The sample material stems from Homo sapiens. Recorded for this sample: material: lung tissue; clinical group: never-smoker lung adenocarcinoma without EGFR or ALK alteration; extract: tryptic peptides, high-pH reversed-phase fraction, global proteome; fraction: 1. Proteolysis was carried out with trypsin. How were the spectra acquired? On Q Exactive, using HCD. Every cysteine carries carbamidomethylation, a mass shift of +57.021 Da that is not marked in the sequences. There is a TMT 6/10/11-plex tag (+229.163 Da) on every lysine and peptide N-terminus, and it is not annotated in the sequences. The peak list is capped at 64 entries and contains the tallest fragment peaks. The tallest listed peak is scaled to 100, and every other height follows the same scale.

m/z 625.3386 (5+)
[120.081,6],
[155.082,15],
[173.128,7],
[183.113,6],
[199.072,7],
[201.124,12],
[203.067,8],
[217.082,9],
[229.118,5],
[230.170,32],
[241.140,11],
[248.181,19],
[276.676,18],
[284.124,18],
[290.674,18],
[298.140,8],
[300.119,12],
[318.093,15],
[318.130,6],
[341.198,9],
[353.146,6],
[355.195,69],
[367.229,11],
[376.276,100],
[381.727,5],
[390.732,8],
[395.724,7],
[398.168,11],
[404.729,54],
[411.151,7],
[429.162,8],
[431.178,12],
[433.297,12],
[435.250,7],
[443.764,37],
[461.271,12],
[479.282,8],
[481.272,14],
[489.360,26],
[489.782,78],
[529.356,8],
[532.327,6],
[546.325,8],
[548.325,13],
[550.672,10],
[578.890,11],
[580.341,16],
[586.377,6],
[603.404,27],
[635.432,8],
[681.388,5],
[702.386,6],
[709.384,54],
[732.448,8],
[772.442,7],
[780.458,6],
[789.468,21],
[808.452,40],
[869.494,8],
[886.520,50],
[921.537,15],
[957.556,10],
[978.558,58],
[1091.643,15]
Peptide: HNVEVLGILSDDVETDTVAPGENLK (prob. 99%)
Modifications: only the fixed ones
Theoretical neutral mass: 3121.6549 Da
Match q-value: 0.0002
Residues whose order the peaks leave open: L9-V18
Explained peaks: 155.082: internal PG | 173.128: internal LS-CO | 183.113: internal LS-H2O | 199.072: internal TD-H2O | 201.124: internal LS | 203.067: internal SD | 217.082: internal TD | 229.118: internal VE | 230.170: cleaved tag | 241.140: b2++ | 284.124: internal PGE | 290.674: b3++ | 300.119: internal TDT-H2O | 318.093: internal SDD | 318.130: internal TDT | 355.195: b4++ | 367.229: b1+ | 376.276: y1+ | 395.724: b5-H2O++ | 398.168: internal PGEN | 404.729: b5++ | 431.178: internal LSDD | 435.250: y6-NH3++ | 443.764: y6++ | 461.271: b6++ | 479.282: y7++ | 481.272: b2+ | 489.360: y2+ | 489.782: b7++ | 546.325: b8++ | 580.341: b3+ | 586.377: y3-NH3+ | 603.404: y3+ | 681.388: a4+ | 709.384: b4+ | 732.448: y4+ | 772.442: y5-NH3+ | 780.458: a5+ | 789.468: y5+ | 808.452: b5+ | 869.494: y6-NH3+ | 886.520: y6+ | 921.537: b6+ | 957.556: y7+ | 978.558: b7+ | 1091.643: b8+